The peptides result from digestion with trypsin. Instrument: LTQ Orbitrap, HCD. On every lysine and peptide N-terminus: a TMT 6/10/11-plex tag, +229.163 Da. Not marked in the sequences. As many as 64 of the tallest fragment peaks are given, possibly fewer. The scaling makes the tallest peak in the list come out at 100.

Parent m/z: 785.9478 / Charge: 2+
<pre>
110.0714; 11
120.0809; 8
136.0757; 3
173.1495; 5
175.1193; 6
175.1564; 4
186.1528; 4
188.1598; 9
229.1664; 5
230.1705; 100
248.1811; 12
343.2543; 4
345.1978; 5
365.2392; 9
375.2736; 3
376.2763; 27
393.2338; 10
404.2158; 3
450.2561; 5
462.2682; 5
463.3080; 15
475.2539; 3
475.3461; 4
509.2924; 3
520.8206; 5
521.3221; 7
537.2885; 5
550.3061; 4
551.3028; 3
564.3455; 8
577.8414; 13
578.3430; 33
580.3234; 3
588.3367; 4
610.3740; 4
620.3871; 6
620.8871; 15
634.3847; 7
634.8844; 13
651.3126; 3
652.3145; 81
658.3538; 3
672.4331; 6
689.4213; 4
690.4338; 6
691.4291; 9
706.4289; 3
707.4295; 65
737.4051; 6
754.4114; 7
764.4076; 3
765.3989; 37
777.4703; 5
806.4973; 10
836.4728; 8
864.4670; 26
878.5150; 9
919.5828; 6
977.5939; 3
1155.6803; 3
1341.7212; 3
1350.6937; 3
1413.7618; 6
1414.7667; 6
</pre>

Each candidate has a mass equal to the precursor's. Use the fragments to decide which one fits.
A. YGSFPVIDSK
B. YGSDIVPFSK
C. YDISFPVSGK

The answer is B.

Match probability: 0.99
Assigned peaks:
376.2763  y1
463.3080  y2
610.3740  y3
707.4295  y4
806.4973  y5
919.5828  y6
393.2338  b1
450.2561  b2
537.2885  b3
652.3145  b4
765.3989  b5
864.4670  b6
689.4213  y4-H2O
365.2392  a1
509.2924  a3
737.4051  a5
836.4728  a6
120.0809  imm(F)
136.0757  imm(Y)
230.1705  intact tag
Further peaks fit a co-eluting peptide: DLKPENILVTSGGTVK (3+), giving y2 475.3461, y5 690.4338, y6 777.4703, y7 878.5150, b6 1155.6803